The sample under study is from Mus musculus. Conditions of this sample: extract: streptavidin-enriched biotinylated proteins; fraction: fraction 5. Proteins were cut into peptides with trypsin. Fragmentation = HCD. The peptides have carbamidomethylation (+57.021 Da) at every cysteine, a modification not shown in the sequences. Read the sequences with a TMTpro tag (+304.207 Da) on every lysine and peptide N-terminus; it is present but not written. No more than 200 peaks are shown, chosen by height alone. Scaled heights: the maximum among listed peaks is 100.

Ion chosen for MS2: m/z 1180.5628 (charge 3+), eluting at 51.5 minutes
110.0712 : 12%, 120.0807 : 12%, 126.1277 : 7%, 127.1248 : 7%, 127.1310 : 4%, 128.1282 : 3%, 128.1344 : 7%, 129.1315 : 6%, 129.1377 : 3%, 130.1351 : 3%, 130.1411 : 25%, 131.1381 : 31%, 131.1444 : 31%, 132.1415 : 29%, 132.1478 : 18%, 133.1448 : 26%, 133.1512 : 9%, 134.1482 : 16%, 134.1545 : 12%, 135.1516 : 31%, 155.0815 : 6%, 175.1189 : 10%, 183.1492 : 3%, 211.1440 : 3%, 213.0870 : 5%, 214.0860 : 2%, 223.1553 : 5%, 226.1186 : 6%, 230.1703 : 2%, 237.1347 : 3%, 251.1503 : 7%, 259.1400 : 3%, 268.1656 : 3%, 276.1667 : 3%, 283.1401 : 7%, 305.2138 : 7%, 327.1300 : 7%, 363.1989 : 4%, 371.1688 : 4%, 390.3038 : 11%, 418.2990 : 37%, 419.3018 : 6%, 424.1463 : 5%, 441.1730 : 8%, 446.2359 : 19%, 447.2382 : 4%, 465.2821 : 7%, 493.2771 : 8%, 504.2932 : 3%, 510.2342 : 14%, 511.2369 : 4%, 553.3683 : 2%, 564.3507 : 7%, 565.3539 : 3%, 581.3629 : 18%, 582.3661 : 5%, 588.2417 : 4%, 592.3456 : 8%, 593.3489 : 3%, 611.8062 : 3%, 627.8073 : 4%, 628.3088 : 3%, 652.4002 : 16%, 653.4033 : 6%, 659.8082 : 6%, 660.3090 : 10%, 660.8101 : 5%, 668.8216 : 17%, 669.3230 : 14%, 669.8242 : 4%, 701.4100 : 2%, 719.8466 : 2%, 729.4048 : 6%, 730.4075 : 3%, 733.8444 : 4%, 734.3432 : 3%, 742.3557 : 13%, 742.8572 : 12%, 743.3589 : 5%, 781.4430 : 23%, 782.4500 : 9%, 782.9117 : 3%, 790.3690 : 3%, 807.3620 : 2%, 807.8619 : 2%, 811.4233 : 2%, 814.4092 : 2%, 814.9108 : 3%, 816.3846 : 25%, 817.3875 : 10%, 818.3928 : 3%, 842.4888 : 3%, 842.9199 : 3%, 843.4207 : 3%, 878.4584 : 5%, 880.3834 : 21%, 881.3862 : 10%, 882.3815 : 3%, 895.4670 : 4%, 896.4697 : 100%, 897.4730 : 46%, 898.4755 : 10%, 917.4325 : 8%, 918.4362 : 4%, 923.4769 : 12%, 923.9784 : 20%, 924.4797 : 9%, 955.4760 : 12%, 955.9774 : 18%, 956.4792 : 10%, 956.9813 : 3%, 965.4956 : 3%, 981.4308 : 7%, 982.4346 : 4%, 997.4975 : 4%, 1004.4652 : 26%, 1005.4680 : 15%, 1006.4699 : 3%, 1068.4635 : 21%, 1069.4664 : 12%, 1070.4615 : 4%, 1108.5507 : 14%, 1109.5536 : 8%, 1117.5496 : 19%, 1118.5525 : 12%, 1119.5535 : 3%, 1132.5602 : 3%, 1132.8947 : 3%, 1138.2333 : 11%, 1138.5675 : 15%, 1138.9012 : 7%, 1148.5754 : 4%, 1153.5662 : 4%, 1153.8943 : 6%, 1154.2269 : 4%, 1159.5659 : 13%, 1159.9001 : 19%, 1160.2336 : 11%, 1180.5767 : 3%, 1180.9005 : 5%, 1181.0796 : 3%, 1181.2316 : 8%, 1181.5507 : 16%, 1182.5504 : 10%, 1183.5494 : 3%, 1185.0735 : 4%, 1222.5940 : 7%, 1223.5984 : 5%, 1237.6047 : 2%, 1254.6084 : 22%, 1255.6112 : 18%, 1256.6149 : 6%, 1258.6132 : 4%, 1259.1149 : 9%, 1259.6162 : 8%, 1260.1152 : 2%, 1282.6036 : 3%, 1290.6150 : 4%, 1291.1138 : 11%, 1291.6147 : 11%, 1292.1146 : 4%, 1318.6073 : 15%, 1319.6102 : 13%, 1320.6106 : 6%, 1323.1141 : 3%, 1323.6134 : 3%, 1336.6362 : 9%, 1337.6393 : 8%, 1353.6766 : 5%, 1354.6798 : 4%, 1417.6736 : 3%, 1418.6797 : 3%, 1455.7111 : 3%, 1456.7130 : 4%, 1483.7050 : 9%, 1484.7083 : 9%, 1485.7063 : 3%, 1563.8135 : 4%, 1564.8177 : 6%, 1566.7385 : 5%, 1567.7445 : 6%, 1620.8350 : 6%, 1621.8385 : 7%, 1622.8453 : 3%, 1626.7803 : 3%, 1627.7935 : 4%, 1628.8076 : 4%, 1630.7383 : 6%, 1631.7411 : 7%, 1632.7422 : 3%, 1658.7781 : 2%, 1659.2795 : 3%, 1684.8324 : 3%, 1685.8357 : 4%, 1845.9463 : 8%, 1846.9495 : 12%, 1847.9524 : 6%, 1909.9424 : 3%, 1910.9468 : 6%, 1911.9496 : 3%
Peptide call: IYAEDPDNNFM(+15.99)PGAGPLVHLSTPSADM(+15.99)STR (prob. 0.99)
Taxon: Mus musculus
Labelled peaks:
mz,ion
110.0712,imm H
120.0807,imm F
126.1277,reporter ion
127.1248,reporter ion
127.1310,reporter ion
128.1282,reporter ion
128.1344,reporter ion
129.1315,reporter ion
129.1377,reporter ion
130.1351,reporter ion
130.1411,reporter ion
131.1381,reporter ion
131.1444,reporter ion
132.1415,reporter ion
132.1478,reporter ion
133.1448,reporter ion
133.1512,reporter ion
134.1482,reporter ion
134.1545,reporter ion
135.1516,reporter ion
155.0815,int. PG
175.1189,y1
183.1492,int. PL-CO
211.1440,int. PL
213.0870,int. DP
223.1553,int. HL-CO
226.1186,int. PGA
237.1347,int. VH
251.1503,int. HL
259.1400,y2-NH3
268.1656,int. GPL
276.1667,y2
283.1401,int. PGAG
305.2138,cleaved tag
327.1300,int. PDN
363.1989,y3
390.3038,a1
418.2990,b1
419.3018,b1 iso1
441.1730,int. PDNN
446.2359,y4-CH4SO
447.2382,y4-CH4SO iso1
493.2771,int. PGAGPL
510.2342,y4
511.2369,y4 iso1
553.3683,a2
581.3629,b2
582.3661,b2 iso1
588.2417,int. PDNNF
627.8073,y12-CH4SO^2
628.3088,y12-CH4SO^2 iso1
652.4002,b3
653.4033,b3 iso1
659.8082,y12^2
660.3090,y12^2 iso1
660.8101,y12^2 iso2
781.4430,b4
782.4500,b4 iso1
814.4092,y15^2
814.9108,y15^2 iso1
816.3846,y8-CH4SO
817.3875,y8-CH4SO iso1
818.3928,y8-CH4SO iso2
842.9199,y16^2
843.4207,y16^2 iso1
878.4584,b5-H2O
880.3834,y8
881.3862,y8 iso1
882.3815,y8 iso2
896.4697,b5
897.4730,b5 iso1
898.4755,b5 iso2
917.4325,y9-CH4SO
918.4362,y9-CH4SO iso1
923.4769,y19-CH4SO^2
923.9784,y19-CH4SO^2 iso1
924.4797,y19-CH4SO^2 iso2
955.4760,y19^2
955.9774,y19^2 iso1
956.4792,y19^2 iso2
956.9813,y19^2 iso3
981.4308,y9
982.4346,y9 iso1
1004.4652,y10-CH4SO
1005.4680,y10-CH4SO iso1
1006.4699,y10-CH4SO iso2
1068.4635,y10
1069.4664,y10 iso1
1070.4615,y10 iso2
1108.5507,b7
1109.5536,b7 iso1
1117.5496,y11-CH4SO
1118.5525,y11-CH4SO iso1
1119.5535,y11-CH4SO iso2
1222.5940,b8
1223.5984,b8 iso1
1254.6084,y12-CH4SO
1255.6112,y12-CH4SO iso1
1256.6149,y12-CH4SO iso2
1318.6073,y12
1319.6102,y12 iso1
1320.6106,y12 iso2
1336.6362,b9
1337.6393,b9 iso1
1353.6766,y13-CH4SO
1354.6798,y13-CH4SO iso1
1417.6736,y13
1418.6797,y13 iso1
1455.7111,a10
1456.7130,a10 iso1
1483.7050,b10
1484.7083,b10 iso1
1485.7063,b10 iso2
1563.8135,y15-CH4SO
1564.8177,y15-CH4SO iso1
1566.7385,b11-CH4SO
1567.7445,b11-CH4SO iso1
1620.8350,y16-CH4SO
1621.8385,y16-CH4SO iso1
1622.8453,y16-CH4SO iso2
1630.7383,b11
1631.7411,b11 iso1
1632.7422,b11 iso2
1684.8324,y16
1685.8357,y16 iso1
1845.9463,y19-CH4SO
1846.9495,y19-CH4SO iso1
1847.9524,y19-CH4SO iso2
1909.9424,y19
1910.9468,y19 iso1
1911.9496,y19 iso2